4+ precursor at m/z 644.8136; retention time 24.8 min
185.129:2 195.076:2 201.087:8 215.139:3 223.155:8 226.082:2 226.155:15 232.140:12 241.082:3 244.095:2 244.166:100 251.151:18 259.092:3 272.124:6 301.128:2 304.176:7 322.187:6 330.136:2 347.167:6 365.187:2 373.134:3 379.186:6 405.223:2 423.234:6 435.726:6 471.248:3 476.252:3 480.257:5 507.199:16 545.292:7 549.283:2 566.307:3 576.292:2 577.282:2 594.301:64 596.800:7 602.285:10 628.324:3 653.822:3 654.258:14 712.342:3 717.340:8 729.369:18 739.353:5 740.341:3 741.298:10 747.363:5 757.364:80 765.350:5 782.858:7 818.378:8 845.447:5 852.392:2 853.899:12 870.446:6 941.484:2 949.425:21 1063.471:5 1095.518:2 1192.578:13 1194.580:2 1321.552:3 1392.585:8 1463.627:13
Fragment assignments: 244.17 = y2+; 545.29 = y5+; 717.34 = y7+; 845.45 = y8+; 1095.52 = y10+; 1192.58 = y11+; 596.80 = y11++; 653.82 = y12++; 782.86 = y14++; 818.38 = y15++; 853.90 = y16++; 251.15 = b2+; 322.19 = b3+; 423.23 = b4+; 480.26 = b5+; 594.30 = b6+; 757.36 = b7+; 379.19 = b7++; 870.45 = b8+; 435.73 = b8++; 941.48 = b9+; 471.25 = b9++; 226.16 = y2-H2O+; 304.18 = b3-H2O+; 405.22 = b4-H2O+; 576.29 = b6-H2O+; 577.28 = b6-NH3+; 739.35 = b7-H2O+; 740.34 = b7-NH3+; 223.16 = a2+; 566.31 = a6+; 729.37 = a7+; 185.13 = internal-LA; 201.09 = internal-AE; 226.08 = internal-EN-H2O; 241.08 = internal-EE-H2O; 244.10 = internal-EN; 259.09 = internal-EE; 272.12 = internal-AAE; 373.13 = internal-EEN; 476.25 = internal-PSYK
Matches:
1. HLATGNYLAAEENPSYKGDVSDPK (confidence 0.99)
Intensity explained: 76%
Backbone bonds with an ion: 16 of 23
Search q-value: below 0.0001
Residues the ladder does not order: H1-L2, S15-Y16, G18-D19, V20-D22, P23-K24

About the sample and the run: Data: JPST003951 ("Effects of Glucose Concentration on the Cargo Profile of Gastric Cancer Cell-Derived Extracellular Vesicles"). Source organism: Mus musculus. The study asks how glucose availability shapes the cargo of extracellular vesicles released by gastric cancer cells. GAN-KP mouse gastric cancer cells were cultured in normal glucose, high glucose or long-term high glucose (a model of chronic diabetes), and EVs from the conditioned media were profiled by proteomics and transcriptomics. Experimental condition: strain: GAN-KP gastric cancer cells; material: extracellular vesicles from conditioned medium. Proteolysis: trypsin. Instrument for these spectra: Q Exactive.